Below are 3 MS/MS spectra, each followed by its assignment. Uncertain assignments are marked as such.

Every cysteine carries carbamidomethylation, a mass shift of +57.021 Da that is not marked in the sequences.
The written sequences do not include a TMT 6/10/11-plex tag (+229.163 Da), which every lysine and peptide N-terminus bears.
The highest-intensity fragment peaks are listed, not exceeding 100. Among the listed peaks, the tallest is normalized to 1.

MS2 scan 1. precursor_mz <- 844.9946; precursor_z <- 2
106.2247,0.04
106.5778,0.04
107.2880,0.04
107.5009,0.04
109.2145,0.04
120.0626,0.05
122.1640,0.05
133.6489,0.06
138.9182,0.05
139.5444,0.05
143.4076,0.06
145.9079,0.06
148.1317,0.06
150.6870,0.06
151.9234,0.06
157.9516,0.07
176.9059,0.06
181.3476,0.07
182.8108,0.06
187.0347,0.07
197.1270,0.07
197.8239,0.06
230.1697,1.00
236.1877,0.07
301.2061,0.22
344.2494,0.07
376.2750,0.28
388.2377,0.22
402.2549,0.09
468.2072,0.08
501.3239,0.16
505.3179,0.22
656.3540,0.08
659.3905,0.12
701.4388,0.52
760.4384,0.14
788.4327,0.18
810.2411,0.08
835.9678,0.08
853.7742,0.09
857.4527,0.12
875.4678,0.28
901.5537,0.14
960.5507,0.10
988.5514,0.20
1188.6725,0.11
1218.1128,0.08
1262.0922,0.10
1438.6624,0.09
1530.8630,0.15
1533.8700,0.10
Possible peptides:
* ASLTGESLPVEK (0.99)
Molecular formula: C69[13C]8H131N15[15N]2O24
Mass error: -0.9 ppm
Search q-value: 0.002
Identified fragments: internal-PV = 197.1270, whole tag = 230.1697, b1 = 301.2061, y1 = 376.2750, b2 = 388.2377, b3 = 501.3239, y2 = 505.3179, b5 = 659.3905, y4 = 701.4388, a6 = 760.4384, b6 = 788.4327, b7-H2O = 857.4527, b7 = 875.4678, y6 = 901.5537, a8 = 960.5507, b8 = 988.5514, y9 = 1188.6725

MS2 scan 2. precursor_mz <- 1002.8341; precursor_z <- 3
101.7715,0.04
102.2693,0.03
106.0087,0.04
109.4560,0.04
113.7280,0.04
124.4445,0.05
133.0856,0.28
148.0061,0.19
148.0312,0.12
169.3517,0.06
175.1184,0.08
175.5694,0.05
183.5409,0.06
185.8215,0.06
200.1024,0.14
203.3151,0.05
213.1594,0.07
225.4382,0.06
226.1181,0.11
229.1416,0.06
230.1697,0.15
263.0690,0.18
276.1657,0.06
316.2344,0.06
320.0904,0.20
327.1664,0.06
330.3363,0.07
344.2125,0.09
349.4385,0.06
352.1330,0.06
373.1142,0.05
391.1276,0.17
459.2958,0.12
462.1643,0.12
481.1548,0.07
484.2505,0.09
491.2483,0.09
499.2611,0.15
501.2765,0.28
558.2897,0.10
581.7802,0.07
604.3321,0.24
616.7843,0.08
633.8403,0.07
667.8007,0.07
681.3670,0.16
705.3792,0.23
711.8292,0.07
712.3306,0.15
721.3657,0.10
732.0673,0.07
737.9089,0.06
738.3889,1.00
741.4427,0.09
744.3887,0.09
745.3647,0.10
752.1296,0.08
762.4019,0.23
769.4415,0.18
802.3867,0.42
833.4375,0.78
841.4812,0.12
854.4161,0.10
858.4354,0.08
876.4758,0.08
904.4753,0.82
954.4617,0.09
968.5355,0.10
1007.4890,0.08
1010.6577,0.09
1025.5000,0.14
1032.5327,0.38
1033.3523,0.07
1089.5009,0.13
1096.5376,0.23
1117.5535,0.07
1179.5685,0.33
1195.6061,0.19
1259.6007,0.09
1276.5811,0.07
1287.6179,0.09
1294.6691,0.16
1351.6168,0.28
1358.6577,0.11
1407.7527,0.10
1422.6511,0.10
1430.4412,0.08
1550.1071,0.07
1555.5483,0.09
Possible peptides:
* NM[Dioxidation]ITGAAQMDGAILVVAATDGPM[Oxidation]PQTR (0.55)
* NM[Dioxidation]ITGAAQMDGAILVVAATDGP[Oxidation]MPQTR (0.30)
Localization is not certain.
Identified fragments, taking the likeliest candidate: y1 = 175.1184, whole tag = 230.1697, y2 = 276.1657, b1 = 344.2125, y4-NH3 = 484.2505, y4 = 501.2765, y6-CH4SO = 681.3670, y7-CH4SO = 738.3889, y6 = 745.3647, y7 = 802.3867, y9-CH4SO = 954.4617, y10-CH4SO = 1025.5000, y10 = 1089.5009, y11-CH4SO = 1096.5376, b9 = 1179.5685, y12-CH4SO = 1195.6061, y12 = 1259.6007, b10-H2O = 1276.5811, y13-CH4SO = 1294.6691, b11 = 1351.6168, y13 = 1358.6577, y14-CH4SO = 1407.7527, b12 = 1422.6511

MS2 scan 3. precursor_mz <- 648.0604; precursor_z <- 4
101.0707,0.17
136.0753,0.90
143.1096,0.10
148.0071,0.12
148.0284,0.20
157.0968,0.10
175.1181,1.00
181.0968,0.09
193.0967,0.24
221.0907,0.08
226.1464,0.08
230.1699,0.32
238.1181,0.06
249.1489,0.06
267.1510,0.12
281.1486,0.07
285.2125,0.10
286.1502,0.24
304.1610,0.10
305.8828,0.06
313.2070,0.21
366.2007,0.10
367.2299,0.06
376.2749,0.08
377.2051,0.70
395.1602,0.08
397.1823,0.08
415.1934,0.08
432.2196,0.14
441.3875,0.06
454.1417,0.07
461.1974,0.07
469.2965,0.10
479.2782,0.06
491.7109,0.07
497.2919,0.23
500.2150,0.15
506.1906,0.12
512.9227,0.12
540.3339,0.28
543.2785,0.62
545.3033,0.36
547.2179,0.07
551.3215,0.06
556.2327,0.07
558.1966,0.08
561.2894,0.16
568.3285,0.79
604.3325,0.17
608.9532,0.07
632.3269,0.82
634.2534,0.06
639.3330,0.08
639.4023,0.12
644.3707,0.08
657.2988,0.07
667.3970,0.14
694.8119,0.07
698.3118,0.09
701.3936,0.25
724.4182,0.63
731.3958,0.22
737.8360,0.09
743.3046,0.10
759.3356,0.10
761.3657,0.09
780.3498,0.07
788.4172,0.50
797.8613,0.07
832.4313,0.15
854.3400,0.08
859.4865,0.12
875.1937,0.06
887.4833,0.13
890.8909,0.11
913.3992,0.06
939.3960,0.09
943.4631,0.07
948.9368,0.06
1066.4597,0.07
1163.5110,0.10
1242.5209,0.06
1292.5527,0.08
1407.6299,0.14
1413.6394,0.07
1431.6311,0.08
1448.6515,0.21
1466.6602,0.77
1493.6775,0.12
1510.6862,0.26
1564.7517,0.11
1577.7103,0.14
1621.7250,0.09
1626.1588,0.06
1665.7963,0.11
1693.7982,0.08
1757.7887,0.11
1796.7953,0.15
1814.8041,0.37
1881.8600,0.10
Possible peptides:
* M[Oxidation]PSAVGYQPTLAEEMGVLQER plus a calcium ion in place of two protons (+37.947 Da), site not determined (0.85)
Identified fragments: imm. Q = 101.0707, imm. Y = 136.0753, internal-VG = 157.0968, y1 = 175.1181, internal-GY-CO = 193.0967, internal-GY = 221.0907, whole tag = 230.1699, y2-H2O = 286.1502, y2 = 304.1610, b1 = 377.2051, y3-NH3 = 415.1934, y3 = 432.2196, b3-CH4SO = 497.2919, y8^2 = 500.2150, b3-H2O = 543.2785, y4 = 545.3033, b3 = 561.2894, b4-CH4SO = 568.3285, a4 = 604.3325, b4 = 632.3269, y5 = 644.3707, b5-CH4SO = 667.3970, y12-H2O^2 = 698.3118, y6 = 701.3936, b6-CH4SO = 724.4182, b5 = 731.3958, b6 = 788.4172, y7 = 832.4313, b7-CH4SO = 887.4833, y12 = 1413.6394, y13 = 1510.6862, y14-NH3 = 1621.7250, b14-CH4SO = 1693.7982, b14 = 1757.7887, b16-CH4SO = 1881.8600

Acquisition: Protein digestion was performed with trypsin. Instrument = Orbitrap Fusion Lumos.